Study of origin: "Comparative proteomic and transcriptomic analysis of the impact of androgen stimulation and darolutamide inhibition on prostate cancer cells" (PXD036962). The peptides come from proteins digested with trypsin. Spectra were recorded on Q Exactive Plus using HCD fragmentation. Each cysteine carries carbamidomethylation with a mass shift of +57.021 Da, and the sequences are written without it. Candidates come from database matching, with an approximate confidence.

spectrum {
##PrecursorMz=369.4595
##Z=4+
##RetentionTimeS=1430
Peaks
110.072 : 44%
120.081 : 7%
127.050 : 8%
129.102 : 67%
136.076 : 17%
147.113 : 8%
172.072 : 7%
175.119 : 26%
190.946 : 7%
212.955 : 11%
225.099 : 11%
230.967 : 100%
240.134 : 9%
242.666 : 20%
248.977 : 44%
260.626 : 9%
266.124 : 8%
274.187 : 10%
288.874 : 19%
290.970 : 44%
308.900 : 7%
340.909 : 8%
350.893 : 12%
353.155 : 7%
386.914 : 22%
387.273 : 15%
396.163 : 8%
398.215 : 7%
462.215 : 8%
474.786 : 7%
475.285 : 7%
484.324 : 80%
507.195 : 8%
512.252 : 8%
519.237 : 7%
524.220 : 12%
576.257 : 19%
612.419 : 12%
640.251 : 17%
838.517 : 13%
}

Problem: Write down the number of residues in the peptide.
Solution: The peptide has 13 residues.

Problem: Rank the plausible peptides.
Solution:
- LGNSHQPEKPLVR	99%

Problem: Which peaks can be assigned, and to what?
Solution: 175.119: y1, 274.187: y2, 387.273: y3, 484.324: y4, 242.666: y4(2+), 612.419: y5, 838.517: y7, 474.786: y8-18(2+), 353.155: int(SHQ), 396.163: int(GNSH), 110.072: immonium H, 475.285: y8-18(2+) isotope

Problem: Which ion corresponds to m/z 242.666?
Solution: m/z 242.666 is labelled y4(2+), which refers to the last 4 residues (PLVR), charge 2+.

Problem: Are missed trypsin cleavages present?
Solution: Zero.